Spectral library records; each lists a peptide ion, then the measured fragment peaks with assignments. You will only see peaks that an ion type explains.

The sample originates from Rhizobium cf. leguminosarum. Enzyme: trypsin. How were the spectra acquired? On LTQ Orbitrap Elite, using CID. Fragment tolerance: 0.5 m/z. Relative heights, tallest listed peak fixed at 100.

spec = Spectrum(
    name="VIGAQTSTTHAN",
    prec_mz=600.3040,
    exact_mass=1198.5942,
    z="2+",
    Mz=[987.30,731.18,591.17,988.29,859.20,630.18,341.00,534.04,550.54,485.10,842.20,184.86,732.22,212.86,543.02,860.22,469.04,494.14,270.00,570.21,313.08,631.21,442.03,930.35,969.29],
    RelativeIntensity=[100,45,42,42,37,25,21,20,19,18,17,16,16,15,14,13,12,11,10,8,8,8,8,8,6],
    annotation=["y10","y7","prec-H2O++","y10 iso1","y8","y6","y3 or b4","b11++","y11++","y10-H2O++","b9-NH3 or y8-NH3","a2","y7 iso1","b2","y5","y8 iso1","b5","y10++","b3","b6","a4","y6 iso1","y4","y9","y10-H2O"]
)
Posterior probability: 99%